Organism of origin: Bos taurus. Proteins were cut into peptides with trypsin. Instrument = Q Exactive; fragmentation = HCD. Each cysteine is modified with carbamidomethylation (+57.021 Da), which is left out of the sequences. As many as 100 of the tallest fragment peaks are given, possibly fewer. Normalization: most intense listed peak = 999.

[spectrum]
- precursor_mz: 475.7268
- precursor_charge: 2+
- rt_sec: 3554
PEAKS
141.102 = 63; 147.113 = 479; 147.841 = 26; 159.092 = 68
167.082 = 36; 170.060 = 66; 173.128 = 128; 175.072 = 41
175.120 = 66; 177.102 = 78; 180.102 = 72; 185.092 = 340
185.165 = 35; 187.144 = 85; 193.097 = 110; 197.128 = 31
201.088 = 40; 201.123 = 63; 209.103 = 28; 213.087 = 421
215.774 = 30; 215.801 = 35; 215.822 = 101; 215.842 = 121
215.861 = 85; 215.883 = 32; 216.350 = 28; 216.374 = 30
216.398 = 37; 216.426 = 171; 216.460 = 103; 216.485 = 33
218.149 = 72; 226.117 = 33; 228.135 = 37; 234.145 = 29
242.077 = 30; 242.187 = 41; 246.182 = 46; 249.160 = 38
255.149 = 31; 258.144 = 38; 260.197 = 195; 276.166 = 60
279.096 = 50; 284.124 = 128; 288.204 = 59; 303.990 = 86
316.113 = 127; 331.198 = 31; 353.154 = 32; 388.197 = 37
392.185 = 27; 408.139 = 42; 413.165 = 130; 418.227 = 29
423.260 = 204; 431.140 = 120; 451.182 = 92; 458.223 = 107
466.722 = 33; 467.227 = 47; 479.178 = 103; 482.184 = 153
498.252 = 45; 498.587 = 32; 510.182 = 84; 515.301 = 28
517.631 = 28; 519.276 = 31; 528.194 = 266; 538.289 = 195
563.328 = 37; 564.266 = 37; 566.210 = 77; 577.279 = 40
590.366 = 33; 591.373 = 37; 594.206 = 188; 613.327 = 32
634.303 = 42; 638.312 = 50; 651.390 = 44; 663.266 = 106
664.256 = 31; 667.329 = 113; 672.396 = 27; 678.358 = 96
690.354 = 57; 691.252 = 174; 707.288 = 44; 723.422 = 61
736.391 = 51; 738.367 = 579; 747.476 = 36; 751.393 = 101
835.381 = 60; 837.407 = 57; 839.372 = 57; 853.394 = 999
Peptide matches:
1. (pyro)-QTYEEGLK 0.65
2. something unlisted 0.35
Observed mass: 949.439 Da
Annotated peaks:
m/z 147.113: y1
m/z 185.092: a2
m/z 213.087: b2
m/z 242.187: y2-H2O
m/z 260.197: y2
m/z 316.113: EEG internal
m/z 466.722: prec-H2O++
m/z 479.178: YEEG internal
m/z 663.266: a6
m/z 691.252: b6
m/z 738.367: y6